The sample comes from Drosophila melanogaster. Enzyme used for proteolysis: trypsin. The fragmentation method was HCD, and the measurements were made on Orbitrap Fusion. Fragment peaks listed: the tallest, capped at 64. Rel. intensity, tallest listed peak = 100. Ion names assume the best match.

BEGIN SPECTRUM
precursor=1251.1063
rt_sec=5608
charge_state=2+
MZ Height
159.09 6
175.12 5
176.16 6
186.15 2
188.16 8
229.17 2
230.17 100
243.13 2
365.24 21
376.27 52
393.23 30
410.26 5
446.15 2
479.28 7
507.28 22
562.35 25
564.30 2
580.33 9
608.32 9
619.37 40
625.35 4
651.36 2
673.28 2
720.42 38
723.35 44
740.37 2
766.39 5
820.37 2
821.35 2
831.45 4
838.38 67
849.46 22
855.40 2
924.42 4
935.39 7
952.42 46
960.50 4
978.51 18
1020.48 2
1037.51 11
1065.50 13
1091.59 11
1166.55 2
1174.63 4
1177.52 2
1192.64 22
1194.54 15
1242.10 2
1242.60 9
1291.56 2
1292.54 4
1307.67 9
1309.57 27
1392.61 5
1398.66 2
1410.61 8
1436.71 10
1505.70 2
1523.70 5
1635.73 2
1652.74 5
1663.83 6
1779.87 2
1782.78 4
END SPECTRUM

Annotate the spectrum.
230.17 (intact tag), 838.38 (b5), 376.27 (y1), 952.42 (b6), 723.35 (b4), 619.37 (y3), 720.42 (y4), 393.23 (b1), 1309.57 (b9), 562.35 (y2), 1192.64 (y8), 849.46 (y5), 507.28 (b2), 365.24 (a1), 978.51 (y6), 1194.54 (b8), 1065.50 (b7), 1037.51 (a7), 1091.59 (y7), 1436.71 (y10), 1242.60 (precursor-NH3++), 608.32 (b3), 580.33 (a3), 1307.67 (y9), 1410.61 (b10), 479.28 (a2), 935.39 (b6-NH3), 1663.83 (y12), 159.09 (Imm-W), 1392.61 (b10-H2O), 766.39 (y11-H2O++), 1652.74 (b12), 1523.70 (b11), 960.50 (y6-H2O), 831.45 (y5-H2O), 924.42 (a6), 1292.54 (b9-NH3), 1174.63 (y8-H2O), 1166.55 (a8), 1505.70 (b11-H2O), 1291.56 (b9-H2O), 821.35 (b5-NH3), 1242.10 (precursor-H2O++), 820.37 (b5-H2O), 1177.52 (b8-NH3), 243.13 (int(IE)), 446.15 (int(NTDD)), 1635.73 (b12-NH3)

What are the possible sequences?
{"[TMT6plex]-YNTDDNIEDTLEETGWK[TMT6plex]": 0.99}

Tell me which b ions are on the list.
b1, b2, b3, b4, b5, b6, b7, b8, b9, b10, b11 and b12.

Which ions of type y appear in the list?
y1, y2, y3, y4, y5, y6, y7, y8, y9, y10 and y12.

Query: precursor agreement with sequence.
Expected m/z 1251.1078; deviation -1.2 ppm.